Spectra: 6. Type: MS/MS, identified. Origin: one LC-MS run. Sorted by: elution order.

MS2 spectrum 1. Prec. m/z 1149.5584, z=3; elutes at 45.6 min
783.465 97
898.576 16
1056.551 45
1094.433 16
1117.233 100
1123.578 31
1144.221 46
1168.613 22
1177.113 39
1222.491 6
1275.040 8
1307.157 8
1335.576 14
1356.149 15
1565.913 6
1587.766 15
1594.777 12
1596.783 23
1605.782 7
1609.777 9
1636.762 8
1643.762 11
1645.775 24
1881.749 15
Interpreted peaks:
898.576 y5
1565.913 y12
783.465 y12(2+)
1056.551 y17(2+)
1177.113 y19(2+) +QL
1356.149 y21(2+) +Y[+79.9663]D
1094.433 b6
1222.491 b7 +Q
1335.576 b8 +L
1881.749 b13
1275.040 b20(2+)
1636.762 b24(2+)
1168.613 y19-NH3(2+)
Call: [+304.2071]-TSQDY[+79.9663]DQLPSC[+57.0215]SDGSQAPARPPK[+304.2071]PR
Confidence in the match: fairly confident
Other possibilities: nothing close
Modified residues: a TMTpro tag on the N-terminus, phosphorylation on Y5, carbamidomethylation on C11 and a TMTpro tag on K23; Elemental formula: C130[13C]14H231N38[15N]4O51PS; Precursor error: -1.4 ppm

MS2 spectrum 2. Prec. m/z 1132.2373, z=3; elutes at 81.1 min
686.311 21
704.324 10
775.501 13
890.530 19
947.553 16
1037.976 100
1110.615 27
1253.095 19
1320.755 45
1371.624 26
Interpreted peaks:
1371.624 y12
686.311 y12(2+)
1037.976 y19(2+)
1253.095 y23(2+)
775.501 b4
890.530 b5 +N[+0.9840]
947.553 b6 +G
1110.615 b7 +Y
1320.755 b9 +PI
Call: [+304.2071]-FIPIN[+0.9840]GYPIPPGYAAFPAAHYQPT[+79.9663]GPPR
Confidence in the match: fairly confident
Other possibilities: nothing close
Modified residues: a TMTpro tag on the N-terminus, deamidation on N5 and phosphorylation on T24; Elemental formula: C154[13C]7H230N35[15N]2O42P; Precursor error: -0.3 ppm

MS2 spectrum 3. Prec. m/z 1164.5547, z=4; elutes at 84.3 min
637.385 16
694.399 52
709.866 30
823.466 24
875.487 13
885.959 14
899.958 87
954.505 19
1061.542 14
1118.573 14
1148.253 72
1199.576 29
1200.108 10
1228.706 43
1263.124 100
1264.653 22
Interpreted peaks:
637.385 y3 +EGK[+304.2071]
694.399 y4 +G
954.505 y6 +ME
1199.576 y9 +GGM
875.487 b5
1061.542 b7 +AN[+0.9840]
1118.573 b8 +G
709.866 b11(2+) +GSR
899.958 b14(2+) +PPW
Call: [+304.2071]-DNLIDAN[+0.9840]GGSRPPWPPLEYQPY[+79.9663]QSIYVGGMMEGEGK[+304.2071]
Confidence in the match: fairly confident
Other possibilities: nothing close
Modified residues: a TMTpro tag on the N-terminus, deamidation on N7, phosphorylation on Y22 and a TMTpro tag on K36; Elemental formula: C192[13C]14H311N46[15N]4O66PS2; Precursor error: -3.2 ppm

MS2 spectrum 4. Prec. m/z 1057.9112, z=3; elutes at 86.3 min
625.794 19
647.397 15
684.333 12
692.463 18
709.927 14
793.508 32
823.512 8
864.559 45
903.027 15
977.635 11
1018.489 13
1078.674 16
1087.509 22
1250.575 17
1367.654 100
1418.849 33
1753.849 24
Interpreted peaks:
692.463 y3 +LQK[+304.2071]
793.508 y4 +T
977.635 y6 +IA
1078.674 y7 +T
1418.849 y11
709.927 y11(2+)
903.027 y15(2+)
647.397 b4
1018.489 b7 +Y[+79.9663]GA
1367.654 b10 +SYV
1753.849 b14
1087.509 b8-H2O
1250.575 b9-H2O
Call: [+304.2071]-TAGIY[+79.9663]GASYVPFAAPATATIATLQK[+304.2071]
Confidence in the match: fairly confident
Other possibilities: nothing close
Modified residues: a TMTpro tag on the N-terminus, phosphorylation on Y5 and a TMTpro tag on K25; Elemental formula: C131[13C]14H230N29[15N]4O43P; Precursor error: +6.4 ppm

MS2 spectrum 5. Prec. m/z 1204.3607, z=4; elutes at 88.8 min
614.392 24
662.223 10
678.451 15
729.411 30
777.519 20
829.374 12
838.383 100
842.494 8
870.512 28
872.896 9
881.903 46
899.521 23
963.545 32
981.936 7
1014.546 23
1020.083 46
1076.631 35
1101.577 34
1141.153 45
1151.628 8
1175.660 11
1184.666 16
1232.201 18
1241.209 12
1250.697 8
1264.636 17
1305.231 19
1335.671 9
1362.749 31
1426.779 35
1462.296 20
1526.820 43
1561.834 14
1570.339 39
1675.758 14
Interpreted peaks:
729.411 y3 +DYK[+304.2071]
842.494 y4 +I
899.521 y5 +G
1014.546 y6 +N[+0.9840]
1101.577 y7 +S
1264.636 y8 +Y
1335.671 y9 +A
1675.758 y11 +PY[+79.9663]
838.383 y11(2+)
881.903 y12(2+) +S
981.936 y14(2+) +AE
678.451 b3 +[+304.2071]-FLL
777.519 b4 +V
1151.628 b8
1250.697 b9 +V
870.512 b11(2+) +GK[+304.2071]
963.545 b13(2+) +GE
1020.083 b14(2+) +I
1076.631 b15(2+) +L
1141.153 b16(2+) +E
1184.666 b17(2+) +S
1241.209 b18(2+) +L
1305.231 b19(2+) +Q
1362.749 b20(2+) +D
1426.779 b22(2+) +GA
1462.296 b23(2+) +A
1526.820 b24(2+) +E
1570.339 b25(2+) +S
829.374 y11-H2O(2+)
872.896 y12-H2O(2+)
1175.660 b17-H2O(2+)
1232.201 b18-H2O(2+)
1561.834 b25-NH3(2+)
662.223 internal PY[+79.9663]AYS
Call: [+304.2071]-FLLVGDSDVGK[+304.2071]GEILESLQDGAAESPY[+79.9663]AYSN[+0.9840]GIDYK[+304.2071]
Confidence in the match: fairly confident
Other possibilities: nothing close
Modified residues: a TMTpro tag on the N-terminus, a TMTpro tag on K11, phosphorylation on Y27, deamidation on N31 and a TMTpro tag on K36; Elemental formula: C194[13C]21H333N42[15N]6O73P; Precursor error: +1.1 ppm

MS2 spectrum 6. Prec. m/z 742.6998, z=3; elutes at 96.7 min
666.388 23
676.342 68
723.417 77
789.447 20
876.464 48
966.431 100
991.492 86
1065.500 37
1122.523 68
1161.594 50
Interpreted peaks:
676.342 y5
876.464 y7 +SI
991.492 y8 +D
1161.594 y10 +GI
966.431 b5
1065.500 b6 +V
1122.523 b7 +G
Call: [+304.2071]-VDFGY[+79.9663]VGIDSILEQMR
Confidence in the match: fairly confident
Other possibilities: nothing close
Modified residues: a TMTpro tag on the N-terminus and phosphorylation on Y5; Elemental formula: C90[13C]7H154N21[15N]2O32PS; Precursor error: +0.5 ppm

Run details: The biological material was derived from Homo sapiens. The sample: strain: Cuto28 (ROS1 fusion lung adenocarcinoma cell line); material: cells. enzyme=trypsin. Measured on Q Exactive.